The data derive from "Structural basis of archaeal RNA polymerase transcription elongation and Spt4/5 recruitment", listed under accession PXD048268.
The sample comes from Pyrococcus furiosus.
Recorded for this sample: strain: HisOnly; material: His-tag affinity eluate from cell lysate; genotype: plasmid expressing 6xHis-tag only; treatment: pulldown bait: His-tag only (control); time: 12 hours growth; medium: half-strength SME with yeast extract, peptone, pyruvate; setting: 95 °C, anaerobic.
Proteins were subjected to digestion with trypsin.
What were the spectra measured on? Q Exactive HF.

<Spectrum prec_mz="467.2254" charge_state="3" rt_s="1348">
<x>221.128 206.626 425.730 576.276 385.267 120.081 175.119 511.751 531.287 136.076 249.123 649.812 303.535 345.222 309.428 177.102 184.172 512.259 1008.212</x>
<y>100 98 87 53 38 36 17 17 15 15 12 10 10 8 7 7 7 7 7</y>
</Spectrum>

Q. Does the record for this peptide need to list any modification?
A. No modification to report.

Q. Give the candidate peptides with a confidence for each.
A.
1. TFEGDYRGEGLR, probability 0.99

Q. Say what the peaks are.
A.
221.128 a2
425.730 y7 2+
576.276 y10 2+
120.081 imm. F
175.119 y1
511.751 y9 2+
531.287 y5
136.076 imm. Y
249.123 b2
649.812 y11 2+
345.222 y3

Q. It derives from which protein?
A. 6,7-dimethyl-8-ribityllumazine synthase (ribH, Q8U4L8), residues 5 to 16.